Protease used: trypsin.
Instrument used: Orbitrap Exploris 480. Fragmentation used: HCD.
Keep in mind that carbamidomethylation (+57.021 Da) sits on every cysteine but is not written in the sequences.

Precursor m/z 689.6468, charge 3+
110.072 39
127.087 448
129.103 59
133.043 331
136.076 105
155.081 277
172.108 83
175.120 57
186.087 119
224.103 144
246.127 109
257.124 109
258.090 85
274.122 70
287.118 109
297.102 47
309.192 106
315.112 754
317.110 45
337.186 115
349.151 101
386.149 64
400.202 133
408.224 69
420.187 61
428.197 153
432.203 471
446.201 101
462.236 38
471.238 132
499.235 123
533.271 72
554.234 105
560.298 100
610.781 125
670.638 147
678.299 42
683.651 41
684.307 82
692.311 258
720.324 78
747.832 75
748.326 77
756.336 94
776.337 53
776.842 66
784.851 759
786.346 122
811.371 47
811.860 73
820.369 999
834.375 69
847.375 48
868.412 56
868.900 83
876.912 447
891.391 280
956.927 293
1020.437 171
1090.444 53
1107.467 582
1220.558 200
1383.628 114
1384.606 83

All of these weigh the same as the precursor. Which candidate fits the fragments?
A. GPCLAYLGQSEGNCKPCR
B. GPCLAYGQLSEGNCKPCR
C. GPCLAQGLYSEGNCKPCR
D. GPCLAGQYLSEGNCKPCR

The answer is D. Matched b and y ions per candidate: 18 for A, 21 for B, 21 for C and 25 for D.

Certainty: secure
Ions assigned: 820.369 -> y14^2, 784.851 -> y13^2, 315.112 -> b3, 1107.467 -> y9, 432.203 -> y3, 127.087 -> a2, 876.912 -> y15^2, 133.043 -> C(cam) immonium, 956.927 -> y16^2, 891.391 -> y7, 155.081 -> b2, 692.311 -> y11^2, 1220.558 -> y10, 1020.437 -> y8, 428.197 -> b4, 670.638 -> y17^3, 400.202 -> a4, 471.238 -> a5, 610.781 -> y10^2, 499.235 -> b5, 186.087 -> internal GQ, 1383.628 -> y11, 257.124 -> internal AGQ, 246.127 -> internal CL-CO, 287.118 -> a3, 554.234 -> y9^2, 136.076 -> Y immonium, 349.151 -> internal GQY, 446.201 -> y7^2, 560.298 -> y4, 756.336 -> y12^2, 258.090 -> internal PC, 684.307 -> b7, 720.324 -> y5, 747.832 -> y12-NH3^2, 811.860 -> y14-NH3^2, 274.122 -> internal CL, 834.375 -> y6, 776.842 -> y13-NH3^2 iso1, 420.187 -> internal AGQY, 175.120 -> y1, 1090.444 -> y9-NH3, 776.337 -> y13-NH3^2, 847.375 -> b8, 297.102 -> b3-H2O, 811.371 -> y14-H2O^2, 683.651 -> p-H2O^3, 462.236 -> internal GQYL